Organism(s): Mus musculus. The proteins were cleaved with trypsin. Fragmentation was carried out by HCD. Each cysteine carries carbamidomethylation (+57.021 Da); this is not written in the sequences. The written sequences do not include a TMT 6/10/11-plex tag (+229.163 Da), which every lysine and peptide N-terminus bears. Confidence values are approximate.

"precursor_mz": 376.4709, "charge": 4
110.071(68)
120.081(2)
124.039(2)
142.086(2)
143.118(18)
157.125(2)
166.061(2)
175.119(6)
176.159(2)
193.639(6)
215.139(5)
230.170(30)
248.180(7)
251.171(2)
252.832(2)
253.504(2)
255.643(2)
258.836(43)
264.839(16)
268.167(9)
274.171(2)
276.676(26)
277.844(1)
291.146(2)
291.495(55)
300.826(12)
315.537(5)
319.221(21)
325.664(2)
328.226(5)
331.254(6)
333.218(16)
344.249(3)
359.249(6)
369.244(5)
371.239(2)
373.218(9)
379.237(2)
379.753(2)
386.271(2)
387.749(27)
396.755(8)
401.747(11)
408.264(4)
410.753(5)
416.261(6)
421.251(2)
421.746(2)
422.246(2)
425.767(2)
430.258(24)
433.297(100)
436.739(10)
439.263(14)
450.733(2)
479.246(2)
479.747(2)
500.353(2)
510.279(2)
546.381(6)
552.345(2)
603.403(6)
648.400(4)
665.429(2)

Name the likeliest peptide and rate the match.
RPS[Phospho]LHGLGK
ID confidence: almost certain

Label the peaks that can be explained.
mz,ion
433.297,y2
546.381,y3
603.403,y4
386.271,b1
193.639,b1++
325.664,b3++
450.733,b5++
300.826,b5+++
479.246,b6++
359.249,y1-NH3
552.345,b3-H3PO4
276.676,b3-H3PO4++
665.429,b4-H3PO4
333.218,b4-H3PO4++
401.747,b5-H3PO4++
430.258,b6-H3PO4++
110.071,immonium H
230.170,intact tag
479.747,b6++ isotope